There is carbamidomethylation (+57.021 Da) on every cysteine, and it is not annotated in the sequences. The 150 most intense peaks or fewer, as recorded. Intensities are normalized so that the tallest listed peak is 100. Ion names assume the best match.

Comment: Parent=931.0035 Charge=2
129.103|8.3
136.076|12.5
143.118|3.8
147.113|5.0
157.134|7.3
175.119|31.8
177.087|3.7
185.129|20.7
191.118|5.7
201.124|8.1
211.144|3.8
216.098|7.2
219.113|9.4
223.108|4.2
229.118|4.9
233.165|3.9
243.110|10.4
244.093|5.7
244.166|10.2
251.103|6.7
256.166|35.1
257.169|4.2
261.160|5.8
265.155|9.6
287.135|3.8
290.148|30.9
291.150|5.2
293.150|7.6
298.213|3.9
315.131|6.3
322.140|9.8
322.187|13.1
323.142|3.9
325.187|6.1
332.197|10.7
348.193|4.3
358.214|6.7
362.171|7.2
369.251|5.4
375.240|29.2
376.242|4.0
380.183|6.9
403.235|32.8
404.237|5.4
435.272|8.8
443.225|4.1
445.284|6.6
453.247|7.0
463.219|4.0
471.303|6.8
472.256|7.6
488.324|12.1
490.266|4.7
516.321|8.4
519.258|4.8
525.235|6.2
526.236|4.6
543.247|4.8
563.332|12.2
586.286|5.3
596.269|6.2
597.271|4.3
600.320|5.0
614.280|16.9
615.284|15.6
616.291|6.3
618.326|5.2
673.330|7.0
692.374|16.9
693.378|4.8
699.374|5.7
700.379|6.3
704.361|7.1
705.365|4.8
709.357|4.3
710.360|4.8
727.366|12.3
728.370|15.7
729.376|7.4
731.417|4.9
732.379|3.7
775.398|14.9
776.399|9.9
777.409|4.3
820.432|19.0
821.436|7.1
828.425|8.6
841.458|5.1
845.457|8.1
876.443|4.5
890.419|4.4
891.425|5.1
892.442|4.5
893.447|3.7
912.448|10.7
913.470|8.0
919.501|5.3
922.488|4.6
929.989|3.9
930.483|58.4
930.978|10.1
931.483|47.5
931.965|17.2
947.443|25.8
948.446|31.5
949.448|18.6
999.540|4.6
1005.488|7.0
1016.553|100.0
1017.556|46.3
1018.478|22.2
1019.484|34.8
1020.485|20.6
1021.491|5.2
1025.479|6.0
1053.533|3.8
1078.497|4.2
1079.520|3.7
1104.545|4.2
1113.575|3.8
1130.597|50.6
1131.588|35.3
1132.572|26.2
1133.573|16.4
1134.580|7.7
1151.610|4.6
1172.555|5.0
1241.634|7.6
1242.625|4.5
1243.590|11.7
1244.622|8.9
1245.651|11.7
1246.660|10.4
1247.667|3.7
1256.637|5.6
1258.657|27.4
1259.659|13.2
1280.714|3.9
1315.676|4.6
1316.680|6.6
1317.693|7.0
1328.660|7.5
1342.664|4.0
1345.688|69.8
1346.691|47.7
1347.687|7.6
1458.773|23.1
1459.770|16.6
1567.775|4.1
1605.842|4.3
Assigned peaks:
- 175.119: y1
- 322.187: y2
- 435.272: y3
- 563.332: y4
- 692.374: y5
- 820.432: y6
- 919.501: y7
- 1016.553: y8
- 1130.597: y9
- 1258.657: y10
- 1345.688: y11
- 1458.773: y12
- 1605.842: y13
- 185.129: b2
- 256.166: b3
- 403.235: b4
- 516.321: b5
- 731.417: b7
- 845.457: b8
- 1113.575: y9-NH3
- 1241.634: y10-NH3
- 1328.660: y11-NH3
- 828.425: b8-NH3
- 157.134: a2
- 375.240: a4
- 488.324: a5
- 922.488: p-NH3++
- 191.118: AF-CO internal
- 201.124: LS internal
- 216.098: SQ internal
- 219.113: AF internal
- 233.165: FL-CO internal
- 243.110: QN internal
- 261.160: FL internal
- 290.148: AAF internal
- 325.187: PVQ internal
- 332.197: AFL internal
- 348.193: FLS internal
- 443.225: LSQN internal
- 257.169: b3 isotope
- 291.150: AAF internal isotope
- 376.242: a4 isotope
- 404.237: b4 isotope
- 693.378: y5 isotope
- 821.436: y6 isotope
- 1017.556: y8 isotope
- 1259.659: y10 isotope
- 1346.691: y11 isotope
- 1347.687: y11 2nd isotope
- 1459.770: y12 isotope
Call: LAAFLSQNPVQEQLFR
Reliability: almost certain, 99%
Elemental formula: C85H133N23O24
Error: +1.6 ppm
Explained intensity: 48%
Bond coverage: 14 of 15
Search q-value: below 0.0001
Measured neutral mass: 1859.992 Da
Stretches of unproven order: L1-A2

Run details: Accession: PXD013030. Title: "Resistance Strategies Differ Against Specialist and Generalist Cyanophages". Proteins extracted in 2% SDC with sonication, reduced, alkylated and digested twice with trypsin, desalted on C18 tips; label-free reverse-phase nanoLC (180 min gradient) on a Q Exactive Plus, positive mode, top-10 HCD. Recorded for this sample: organism: Synechococcus; treatment: cyanophage infection. Cleaved with trypsin. Fragmentation method: HCD.